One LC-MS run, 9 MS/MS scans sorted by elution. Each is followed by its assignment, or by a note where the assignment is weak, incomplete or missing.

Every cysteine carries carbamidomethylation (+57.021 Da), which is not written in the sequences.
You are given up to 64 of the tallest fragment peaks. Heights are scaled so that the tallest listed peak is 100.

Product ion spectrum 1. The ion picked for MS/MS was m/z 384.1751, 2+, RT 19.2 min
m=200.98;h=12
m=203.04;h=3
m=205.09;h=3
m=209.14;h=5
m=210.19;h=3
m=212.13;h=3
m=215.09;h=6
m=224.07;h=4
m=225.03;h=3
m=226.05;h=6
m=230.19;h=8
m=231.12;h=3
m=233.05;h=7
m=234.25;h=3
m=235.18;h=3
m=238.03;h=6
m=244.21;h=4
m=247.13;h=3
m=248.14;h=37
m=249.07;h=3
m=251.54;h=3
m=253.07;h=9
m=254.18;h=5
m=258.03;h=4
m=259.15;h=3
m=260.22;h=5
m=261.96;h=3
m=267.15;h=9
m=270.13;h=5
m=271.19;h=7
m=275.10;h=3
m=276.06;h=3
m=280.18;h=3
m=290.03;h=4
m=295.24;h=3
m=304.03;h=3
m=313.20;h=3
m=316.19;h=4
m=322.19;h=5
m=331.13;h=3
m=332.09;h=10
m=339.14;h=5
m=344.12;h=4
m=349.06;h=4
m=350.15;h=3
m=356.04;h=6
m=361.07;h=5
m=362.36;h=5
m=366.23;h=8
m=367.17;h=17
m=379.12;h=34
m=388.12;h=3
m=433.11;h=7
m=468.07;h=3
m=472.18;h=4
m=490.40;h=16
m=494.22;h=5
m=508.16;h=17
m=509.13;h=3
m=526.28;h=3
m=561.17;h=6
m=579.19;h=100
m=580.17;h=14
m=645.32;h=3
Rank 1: GMAEMTK
Assignment confidence: 0.80
Explained peaks:
230.19 → y2-H2O+
248.14 → y2+
379.12 → y3+
508.16 → y4+
509.13 → y4+ M+1
579.19 → y5+
580.17 → y5+ M+1

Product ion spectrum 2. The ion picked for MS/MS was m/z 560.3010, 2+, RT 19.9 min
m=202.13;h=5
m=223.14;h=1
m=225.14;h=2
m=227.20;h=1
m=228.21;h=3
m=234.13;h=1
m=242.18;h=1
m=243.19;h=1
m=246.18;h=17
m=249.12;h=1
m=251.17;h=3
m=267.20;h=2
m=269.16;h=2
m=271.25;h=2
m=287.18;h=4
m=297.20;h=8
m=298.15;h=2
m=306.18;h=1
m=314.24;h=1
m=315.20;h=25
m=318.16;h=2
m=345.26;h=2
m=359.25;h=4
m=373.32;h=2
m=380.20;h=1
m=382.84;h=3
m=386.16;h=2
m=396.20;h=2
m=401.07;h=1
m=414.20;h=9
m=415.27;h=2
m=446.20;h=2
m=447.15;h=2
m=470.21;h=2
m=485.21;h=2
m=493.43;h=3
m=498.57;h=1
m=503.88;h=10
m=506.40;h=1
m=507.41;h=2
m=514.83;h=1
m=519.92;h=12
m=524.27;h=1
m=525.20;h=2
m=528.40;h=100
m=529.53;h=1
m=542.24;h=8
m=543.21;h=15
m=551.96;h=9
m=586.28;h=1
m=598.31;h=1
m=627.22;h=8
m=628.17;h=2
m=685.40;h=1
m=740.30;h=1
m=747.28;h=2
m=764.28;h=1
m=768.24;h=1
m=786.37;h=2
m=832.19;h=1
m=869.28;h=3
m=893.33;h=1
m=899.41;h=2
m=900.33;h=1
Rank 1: unidentified

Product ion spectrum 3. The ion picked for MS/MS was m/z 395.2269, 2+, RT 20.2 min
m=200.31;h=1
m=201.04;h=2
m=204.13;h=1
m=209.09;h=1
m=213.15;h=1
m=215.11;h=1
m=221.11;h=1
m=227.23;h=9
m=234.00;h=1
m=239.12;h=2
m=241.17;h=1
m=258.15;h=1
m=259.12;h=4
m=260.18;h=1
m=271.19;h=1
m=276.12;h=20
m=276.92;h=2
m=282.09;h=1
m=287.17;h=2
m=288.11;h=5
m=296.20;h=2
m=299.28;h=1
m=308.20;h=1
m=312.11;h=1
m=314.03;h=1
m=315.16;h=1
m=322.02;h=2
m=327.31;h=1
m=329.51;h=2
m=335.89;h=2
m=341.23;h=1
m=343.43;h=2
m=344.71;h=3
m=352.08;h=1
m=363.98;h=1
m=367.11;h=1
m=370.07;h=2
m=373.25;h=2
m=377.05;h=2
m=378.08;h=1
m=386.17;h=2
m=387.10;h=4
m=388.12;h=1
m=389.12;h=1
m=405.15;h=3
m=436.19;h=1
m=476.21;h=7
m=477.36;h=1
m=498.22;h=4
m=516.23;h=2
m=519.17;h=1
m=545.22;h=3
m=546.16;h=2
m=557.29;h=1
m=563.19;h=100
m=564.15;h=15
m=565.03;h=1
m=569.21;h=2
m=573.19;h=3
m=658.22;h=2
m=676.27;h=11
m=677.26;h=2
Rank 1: LISAETR
Assignment confidence: 0.90
Protein match: Tryptophan synthase alpha chain (trpA, P07601)
Explained peaks:
227.23 → b2+
259.12 → y2-NH3+
276.12 → y2+
386.17 → p-H2O++
387.10 → y3-H2O+
405.15 → y3+
476.21 → y4+
477.36 → y4+ M+1
545.22 → y5-H2O+
563.19 → y5+
564.15 → y5+ M+1
676.27 → y6+
677.26 → y6+ M+1

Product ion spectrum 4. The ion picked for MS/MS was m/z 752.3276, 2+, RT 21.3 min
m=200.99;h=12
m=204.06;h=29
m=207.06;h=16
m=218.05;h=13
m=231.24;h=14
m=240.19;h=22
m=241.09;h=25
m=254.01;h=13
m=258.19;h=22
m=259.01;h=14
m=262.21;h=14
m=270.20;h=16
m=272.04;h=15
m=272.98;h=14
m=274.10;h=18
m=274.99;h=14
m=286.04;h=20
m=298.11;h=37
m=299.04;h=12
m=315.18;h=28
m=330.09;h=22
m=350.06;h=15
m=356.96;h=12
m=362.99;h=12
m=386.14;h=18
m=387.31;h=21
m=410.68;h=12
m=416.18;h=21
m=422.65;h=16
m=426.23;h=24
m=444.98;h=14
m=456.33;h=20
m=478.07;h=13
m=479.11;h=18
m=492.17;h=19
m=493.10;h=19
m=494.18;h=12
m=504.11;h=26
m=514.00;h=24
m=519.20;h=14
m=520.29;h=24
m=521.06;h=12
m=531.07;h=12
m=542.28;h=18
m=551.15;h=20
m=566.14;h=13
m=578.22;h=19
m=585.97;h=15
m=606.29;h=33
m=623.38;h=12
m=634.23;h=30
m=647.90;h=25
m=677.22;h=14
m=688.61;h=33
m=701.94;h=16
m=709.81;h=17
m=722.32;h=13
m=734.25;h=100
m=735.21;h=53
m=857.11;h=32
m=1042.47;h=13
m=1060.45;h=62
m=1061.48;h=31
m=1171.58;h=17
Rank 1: EGEQPAEEDSLDGK
Assignment confidence: 0.75
Explained peaks:
204.06 → y2+
298.11 → b3-H2O+
416.18 → a4+
426.23 → b4-H2O+
519.20 → y5+
634.23 → y6+
1060.45 → y10+
1061.48 → y10+ M+1

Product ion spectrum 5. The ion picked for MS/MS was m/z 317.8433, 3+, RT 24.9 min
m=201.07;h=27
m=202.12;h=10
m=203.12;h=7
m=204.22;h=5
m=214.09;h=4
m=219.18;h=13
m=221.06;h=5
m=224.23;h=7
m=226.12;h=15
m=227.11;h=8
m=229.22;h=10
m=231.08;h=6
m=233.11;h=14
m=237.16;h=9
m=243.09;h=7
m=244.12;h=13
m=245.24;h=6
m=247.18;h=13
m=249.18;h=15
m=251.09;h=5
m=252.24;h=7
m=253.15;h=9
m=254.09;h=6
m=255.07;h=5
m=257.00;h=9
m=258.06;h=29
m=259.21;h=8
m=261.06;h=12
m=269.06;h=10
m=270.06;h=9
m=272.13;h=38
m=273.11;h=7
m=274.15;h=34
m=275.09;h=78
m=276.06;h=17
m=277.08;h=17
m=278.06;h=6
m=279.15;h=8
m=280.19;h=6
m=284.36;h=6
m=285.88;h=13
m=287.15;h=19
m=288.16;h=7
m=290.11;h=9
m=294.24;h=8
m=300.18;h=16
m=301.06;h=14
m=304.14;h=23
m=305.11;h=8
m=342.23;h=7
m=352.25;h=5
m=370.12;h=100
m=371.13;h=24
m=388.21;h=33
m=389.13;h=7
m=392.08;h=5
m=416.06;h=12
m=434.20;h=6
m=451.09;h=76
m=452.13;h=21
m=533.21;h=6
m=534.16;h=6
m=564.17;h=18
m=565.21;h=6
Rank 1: HHLLFER
Assignment confidence: 0.80
Explained peaks:
251.09 → b4++
272.13 → y6+++
275.09 → b2+
287.15 → y2-NH3+
304.14 → y2+
370.12 → b3-H2O+
371.13 → b3-H2O+ M+1
388.21 → b3+
434.20 → y3-NH3+
451.09 → y3+
452.13 → y3+ M+1

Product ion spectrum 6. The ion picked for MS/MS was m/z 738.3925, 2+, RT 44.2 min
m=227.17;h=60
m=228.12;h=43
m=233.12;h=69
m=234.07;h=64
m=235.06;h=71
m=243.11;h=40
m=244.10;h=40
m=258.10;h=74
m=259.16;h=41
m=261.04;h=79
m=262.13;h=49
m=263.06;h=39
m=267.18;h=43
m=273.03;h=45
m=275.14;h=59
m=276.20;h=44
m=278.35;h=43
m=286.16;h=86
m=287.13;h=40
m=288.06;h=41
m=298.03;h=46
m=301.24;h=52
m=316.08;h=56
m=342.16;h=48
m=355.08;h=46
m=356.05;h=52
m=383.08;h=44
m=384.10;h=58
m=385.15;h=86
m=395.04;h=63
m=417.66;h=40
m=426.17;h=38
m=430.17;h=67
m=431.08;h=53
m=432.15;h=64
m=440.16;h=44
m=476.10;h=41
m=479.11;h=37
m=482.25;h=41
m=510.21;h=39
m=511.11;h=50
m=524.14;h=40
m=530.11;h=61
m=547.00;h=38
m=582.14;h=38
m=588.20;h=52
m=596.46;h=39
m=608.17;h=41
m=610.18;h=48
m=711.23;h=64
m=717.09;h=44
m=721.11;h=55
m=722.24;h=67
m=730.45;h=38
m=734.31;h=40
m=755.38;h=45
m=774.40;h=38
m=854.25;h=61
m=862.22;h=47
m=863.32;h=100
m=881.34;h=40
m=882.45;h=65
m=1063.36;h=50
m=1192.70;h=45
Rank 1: not identified

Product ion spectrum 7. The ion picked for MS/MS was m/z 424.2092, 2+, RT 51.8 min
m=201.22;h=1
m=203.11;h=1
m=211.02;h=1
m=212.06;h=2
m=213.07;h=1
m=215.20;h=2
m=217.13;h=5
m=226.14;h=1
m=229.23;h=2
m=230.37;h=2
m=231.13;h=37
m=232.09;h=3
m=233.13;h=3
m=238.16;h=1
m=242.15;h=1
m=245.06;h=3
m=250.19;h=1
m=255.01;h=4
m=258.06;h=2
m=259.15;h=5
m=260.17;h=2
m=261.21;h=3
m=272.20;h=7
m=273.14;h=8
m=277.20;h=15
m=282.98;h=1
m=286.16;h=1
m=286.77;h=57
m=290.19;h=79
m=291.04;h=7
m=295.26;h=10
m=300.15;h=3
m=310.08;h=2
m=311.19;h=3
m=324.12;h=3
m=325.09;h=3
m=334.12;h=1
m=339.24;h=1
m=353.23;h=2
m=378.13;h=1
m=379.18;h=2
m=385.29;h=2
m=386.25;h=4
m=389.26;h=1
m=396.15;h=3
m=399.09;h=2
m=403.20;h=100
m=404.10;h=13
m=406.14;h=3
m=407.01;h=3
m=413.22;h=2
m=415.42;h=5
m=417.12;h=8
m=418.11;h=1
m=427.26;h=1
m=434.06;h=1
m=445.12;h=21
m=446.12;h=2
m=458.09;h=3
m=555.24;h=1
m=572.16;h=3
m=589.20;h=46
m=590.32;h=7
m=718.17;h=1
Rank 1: unknown

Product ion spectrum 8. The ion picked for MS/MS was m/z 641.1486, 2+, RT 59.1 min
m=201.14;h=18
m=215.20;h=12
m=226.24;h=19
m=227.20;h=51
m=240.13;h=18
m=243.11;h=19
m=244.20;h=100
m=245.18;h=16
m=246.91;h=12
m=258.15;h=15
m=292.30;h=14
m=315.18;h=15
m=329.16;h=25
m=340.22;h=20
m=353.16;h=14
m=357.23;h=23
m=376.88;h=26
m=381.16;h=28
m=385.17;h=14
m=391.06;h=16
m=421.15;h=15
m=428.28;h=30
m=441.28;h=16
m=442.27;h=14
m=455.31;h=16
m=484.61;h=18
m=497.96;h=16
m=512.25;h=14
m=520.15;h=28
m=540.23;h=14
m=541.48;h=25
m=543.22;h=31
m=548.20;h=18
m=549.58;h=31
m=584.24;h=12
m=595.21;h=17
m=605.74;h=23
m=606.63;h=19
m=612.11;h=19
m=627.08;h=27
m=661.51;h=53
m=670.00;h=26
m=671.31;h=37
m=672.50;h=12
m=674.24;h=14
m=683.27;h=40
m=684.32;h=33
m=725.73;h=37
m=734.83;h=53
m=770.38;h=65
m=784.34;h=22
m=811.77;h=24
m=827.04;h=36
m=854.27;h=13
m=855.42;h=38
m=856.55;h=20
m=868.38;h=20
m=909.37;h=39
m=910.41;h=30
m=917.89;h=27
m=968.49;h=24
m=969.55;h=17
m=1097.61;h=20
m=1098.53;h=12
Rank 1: no confident match

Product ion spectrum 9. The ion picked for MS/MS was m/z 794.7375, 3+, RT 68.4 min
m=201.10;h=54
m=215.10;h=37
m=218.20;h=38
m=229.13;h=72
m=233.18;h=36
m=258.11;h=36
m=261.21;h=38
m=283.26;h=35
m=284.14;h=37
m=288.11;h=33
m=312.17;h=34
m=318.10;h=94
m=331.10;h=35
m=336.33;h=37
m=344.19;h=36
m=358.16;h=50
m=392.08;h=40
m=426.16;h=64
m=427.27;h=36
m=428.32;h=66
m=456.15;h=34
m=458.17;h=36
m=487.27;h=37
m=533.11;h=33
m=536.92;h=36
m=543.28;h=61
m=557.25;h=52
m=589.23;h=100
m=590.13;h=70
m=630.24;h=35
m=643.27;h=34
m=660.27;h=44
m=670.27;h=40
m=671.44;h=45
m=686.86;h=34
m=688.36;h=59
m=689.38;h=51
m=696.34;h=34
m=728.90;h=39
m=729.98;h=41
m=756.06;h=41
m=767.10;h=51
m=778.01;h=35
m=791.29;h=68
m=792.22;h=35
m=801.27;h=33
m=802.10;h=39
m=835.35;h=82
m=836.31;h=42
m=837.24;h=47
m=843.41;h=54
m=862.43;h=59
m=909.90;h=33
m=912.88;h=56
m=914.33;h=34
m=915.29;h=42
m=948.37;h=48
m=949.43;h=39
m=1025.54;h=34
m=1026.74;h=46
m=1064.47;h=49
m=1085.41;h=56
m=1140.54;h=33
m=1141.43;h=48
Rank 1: LAAEAGETVTFEDVLFVGGDNVK picked at isotope +1
Assignment confidence: 0.35
Explained peaks:
456.15 → b5+
589.23 → y6+
688.36 → y7+
835.35 → y8+
836.31 → y8+ M+1
948.37 → y9+

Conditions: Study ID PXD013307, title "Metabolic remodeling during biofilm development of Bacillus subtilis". The sample was prepared from Bacillus subtilis subsp. subtilis NCIB 3610 = ATCC 6051 = DSM 10. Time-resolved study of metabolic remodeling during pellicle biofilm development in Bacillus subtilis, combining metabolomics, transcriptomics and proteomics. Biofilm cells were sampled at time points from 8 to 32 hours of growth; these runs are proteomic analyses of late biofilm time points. Experimental condition: strain: NCIB 3610; material: pellicle biofilm cells; time: 28 h. Enzyme: trypsin. The peptide ions were fragmented by HCD. Fragment tolerance: 0.5 m/z.